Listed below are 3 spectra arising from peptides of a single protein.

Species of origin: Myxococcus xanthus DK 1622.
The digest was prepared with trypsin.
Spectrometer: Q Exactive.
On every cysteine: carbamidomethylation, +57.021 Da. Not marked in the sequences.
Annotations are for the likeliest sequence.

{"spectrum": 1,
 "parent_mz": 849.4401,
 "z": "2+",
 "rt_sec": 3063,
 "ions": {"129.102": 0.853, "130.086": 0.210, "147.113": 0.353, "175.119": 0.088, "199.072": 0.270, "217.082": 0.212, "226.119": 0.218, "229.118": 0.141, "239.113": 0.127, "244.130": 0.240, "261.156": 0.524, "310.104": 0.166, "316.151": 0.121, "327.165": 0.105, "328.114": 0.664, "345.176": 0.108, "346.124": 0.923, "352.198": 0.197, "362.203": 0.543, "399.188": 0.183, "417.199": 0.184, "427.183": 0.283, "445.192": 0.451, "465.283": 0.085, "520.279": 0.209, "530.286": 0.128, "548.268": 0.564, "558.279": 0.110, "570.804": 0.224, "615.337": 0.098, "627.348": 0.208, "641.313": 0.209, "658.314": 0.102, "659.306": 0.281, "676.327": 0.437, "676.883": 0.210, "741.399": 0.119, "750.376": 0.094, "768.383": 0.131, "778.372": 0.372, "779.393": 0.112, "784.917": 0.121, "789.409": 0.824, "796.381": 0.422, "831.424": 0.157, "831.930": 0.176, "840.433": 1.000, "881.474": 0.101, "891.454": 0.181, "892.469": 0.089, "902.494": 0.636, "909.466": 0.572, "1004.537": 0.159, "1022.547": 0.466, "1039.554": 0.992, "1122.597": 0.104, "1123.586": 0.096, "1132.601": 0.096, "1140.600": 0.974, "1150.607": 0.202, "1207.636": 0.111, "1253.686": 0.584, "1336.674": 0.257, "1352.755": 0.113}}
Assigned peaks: 129.102 = y1-H2O; 130.086 = y1-NH3; 147.113 = y1; 199.072 = b2-H2O; 217.082 = b2; 229.118 = EV internal; 239.113 = TH internal; 244.130 = y2-NH3; 261.156 = y2; 316.151 = SEV internal; 328.114 = b3-H2O; 345.176 = y3-NH3; 346.124 = b3; 352.198 = LTH internal; 362.203 = y3; 417.199 = a4; 427.183 = b4-H2O; 445.192 = b4; 465.283 = LTHI internal; 520.279 = y9²⁺; 530.286 = a5; 548.268 = y5; 558.279 = b5; 570.804 = y10²⁺; 627.348 = y11²⁺; 641.313 = b6-H2O; 658.314 = y6-H2O; 659.306 = y6-NH3; 676.327 = y6; 676.883 = y12²⁺; 741.399 = y13²⁺; 768.383 = a7; 778.372 = b7-H2O; 784.917 = y14²⁺; 789.409 = y7; 796.381 = b7; 840.433 = parent-H2O²⁺; 881.474 = a8; 891.454 = b8-H2O; 902.494 = y8; 909.466 = b8; 1004.537 = b9-H2O; 1022.547 = b9; 1039.554 = y9; 1122.597 = y10-H2O; 1132.601 = b10-H2O; 1140.600 = y10; 1150.607 = b10; 1207.636 = b11; 1253.686 = y11; 1336.674 = b12; 1352.755 = y12
Match: ESEVLTHIIQGETNK, probability 0.99

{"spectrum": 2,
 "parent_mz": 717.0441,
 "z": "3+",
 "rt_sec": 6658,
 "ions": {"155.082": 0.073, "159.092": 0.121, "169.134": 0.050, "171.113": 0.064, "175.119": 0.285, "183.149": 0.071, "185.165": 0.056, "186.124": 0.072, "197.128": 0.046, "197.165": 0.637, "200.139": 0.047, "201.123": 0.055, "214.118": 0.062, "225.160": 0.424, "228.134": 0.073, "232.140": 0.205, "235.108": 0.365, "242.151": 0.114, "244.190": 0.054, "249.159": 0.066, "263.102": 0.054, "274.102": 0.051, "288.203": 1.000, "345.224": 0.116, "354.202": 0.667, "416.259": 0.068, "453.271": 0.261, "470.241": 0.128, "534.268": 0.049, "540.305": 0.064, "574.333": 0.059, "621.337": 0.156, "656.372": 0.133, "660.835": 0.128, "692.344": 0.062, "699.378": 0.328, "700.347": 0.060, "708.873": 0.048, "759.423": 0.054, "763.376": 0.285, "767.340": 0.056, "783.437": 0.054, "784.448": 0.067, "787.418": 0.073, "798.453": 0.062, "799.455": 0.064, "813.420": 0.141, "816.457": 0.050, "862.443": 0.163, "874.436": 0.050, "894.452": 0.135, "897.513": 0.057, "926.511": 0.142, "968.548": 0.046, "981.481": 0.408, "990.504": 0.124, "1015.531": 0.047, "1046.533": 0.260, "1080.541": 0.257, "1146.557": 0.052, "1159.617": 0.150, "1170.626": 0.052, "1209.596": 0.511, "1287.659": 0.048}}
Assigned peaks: 175.119 = y1; 232.140 = y2; 242.151 = ALG internal; 274.102 = ESG internal; 345.224 = y3; 416.259 = y4; 656.372 = b6; 692.344 = y6; 699.378 = y7-CH4SO; 763.376 = y7; 787.418 = b7; 862.443 = y8; 874.436 = b8; 926.511 = y9-CH4SO; 990.504 = y9; 1046.533 = b10; 1159.617 = b11; 1287.659 = b12
Match: LRESGLMSTALQVAM[Oxidation]EALGR, probability 0.99

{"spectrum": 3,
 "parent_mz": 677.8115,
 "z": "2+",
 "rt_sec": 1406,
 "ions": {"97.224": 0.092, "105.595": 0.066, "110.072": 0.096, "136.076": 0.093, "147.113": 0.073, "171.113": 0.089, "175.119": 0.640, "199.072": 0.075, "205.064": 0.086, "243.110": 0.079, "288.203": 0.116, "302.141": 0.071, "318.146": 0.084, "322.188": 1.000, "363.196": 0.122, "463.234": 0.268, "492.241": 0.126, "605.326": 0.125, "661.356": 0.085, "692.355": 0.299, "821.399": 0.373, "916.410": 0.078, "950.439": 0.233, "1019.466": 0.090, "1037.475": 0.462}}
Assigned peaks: 171.113 = b2; 175.119 = y1; 205.064 = GM[Oxidation] internal; 318.146 = b3; 363.196 = y3; 492.241 = y4; 605.326 = y5; 692.355 = y6; 821.399 = y7; 950.439 = y8; 1019.466 = y9-H2O; 1037.475 = y9
Match: LGM[Oxidation]SEESLESTR, probability 0.99

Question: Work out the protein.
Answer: Transcriptional regulator, LuxR family (MXAN_6889, Q1CX69).

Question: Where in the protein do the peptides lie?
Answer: LGMSEESLESTR (134-145), LRESGLMSTALQVAMEALGR (214-233), ESEVLTHIIQGETNK (321-335).

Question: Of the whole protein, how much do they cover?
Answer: Covered residues: 47/375 (13%).